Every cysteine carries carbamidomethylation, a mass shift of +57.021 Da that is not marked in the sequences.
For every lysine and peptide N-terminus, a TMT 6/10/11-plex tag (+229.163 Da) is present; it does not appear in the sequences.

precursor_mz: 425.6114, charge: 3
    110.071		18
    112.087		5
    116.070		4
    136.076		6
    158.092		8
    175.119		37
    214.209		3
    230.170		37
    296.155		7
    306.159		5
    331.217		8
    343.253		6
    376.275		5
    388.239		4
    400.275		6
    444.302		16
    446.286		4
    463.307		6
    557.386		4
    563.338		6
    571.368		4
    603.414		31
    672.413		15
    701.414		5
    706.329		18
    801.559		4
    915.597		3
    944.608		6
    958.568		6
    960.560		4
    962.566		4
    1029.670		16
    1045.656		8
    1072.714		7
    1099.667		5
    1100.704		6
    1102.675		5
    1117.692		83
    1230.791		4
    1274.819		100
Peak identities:
  112.087 Imm-R-NH3
  158.092 y1-NH3
  175.119 y1
  230.170 tag ion
  331.217 b1
  444.302 b2
  557.386 b3
  603.414 y3
  672.413 b4
  701.414 y4-NH3
  944.608 y6
  1029.670 b5
  1072.714 a6
  1100.704 b6
  1274.819 precursor
Proposed peptide: TLIDKAR - 0.98
Modifications: only the fixed ones
Molecular formula: C51[13C]8H105N13[15N]2O15
Theoretical neutral mass: 1273.8124 Da
Matched intensity: 57%
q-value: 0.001
Species: Homo sapiens
Precursor neutral mass: 1273.812 Da

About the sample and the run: The sample was sourced from Homo sapiens. Conditions of this sample: material: esophageal biopsy; multiplexed: Barrett's esophagus, paired adjacent normal and non-Barrett's control biopsies. For digestion, trypsin was used. Analysis was carried out on Q Exactive HF-X. These are deconvoluted peaks, so an ion of higher charge, the precursor included, can appear at its 1+ m/z.